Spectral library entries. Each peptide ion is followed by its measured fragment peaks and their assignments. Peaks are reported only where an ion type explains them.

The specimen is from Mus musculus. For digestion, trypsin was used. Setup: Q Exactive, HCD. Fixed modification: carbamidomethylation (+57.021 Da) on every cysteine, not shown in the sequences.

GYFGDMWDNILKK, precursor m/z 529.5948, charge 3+
[
120.081 / 67 [immonium F]
129.103 / 16 [y1-H2O]
130.087 / 8 [y1-NH3]
136.076 / 73 [immonium Y]
147.113 / 14 [y1]
159.092 / 12 [immonium W]
177.102 / 4 [internal-FG-CO]
193.098 / 100 [a2]
205.097 / 6 [internal-FG]
221.093 / 9 [b2]
228.135 / 2 [internal-NI]
242.186 / 4 [internal-LK]
275.209 / 11 [y2]
304.097 / 2 [internal-GDM]
320.125 / 25 [internal-FGD]
343.164 / 2 [internal-DNI]
388.291 / 7 [y3]
458.767 / 4 [y7 2+]
524.287 / 8 [y8 2+]
581.800 / 6 [y9 2+]
610.314 / 20 [y10 2+]
615.420 / 8 [y5]
683.845 / 31 [y11 2+]
730.447 / 17 [y6]
916.524 / 21 [y7]
1047.566 / 6 [y8]
1162.591 / 6 [y9]
1219.623 / 4 [y10]
]
ID confidence: confident

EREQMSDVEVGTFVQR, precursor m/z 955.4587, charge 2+
[
175.119 / 10 [y1]
247.145 / 1 [internal-FV]
269.124 / 5 [b2-NH3]
286.152 / 6 [b2]
385.218 / 2 [y3-NH3]
415.195 / 4 [b3]
526.227 / 1 [b4-NH3]
549.315 / 1 [y4]
681.309 / 1 [b12 2+]
707.385 / 6 [y6]
806.450 / 10 [y7]
858.341 / 3 [b7-H2O]
876.352 / 34 [b7]
890.939 / 21 [y15 2+]
935.486 / 3 [y8]
946.453 / 100 [parent-H2O 2+]
975.427 / 1 [b8]
1034.564 / 35 [y9]
1104.465 / 9 [b9]
1149.584 / 3 [y10]
1203.531 / 4 [b10]
1236.617 / 6 [y11]
1361.597 / 1 [b12]
1367.653 / 1 [y12]
1495.714 / 3 [y13]
1607.749 / 1 [b14]
1624.774 / 4 [y14]
1735.791 / 5 [b15]
]
ID confidence: confident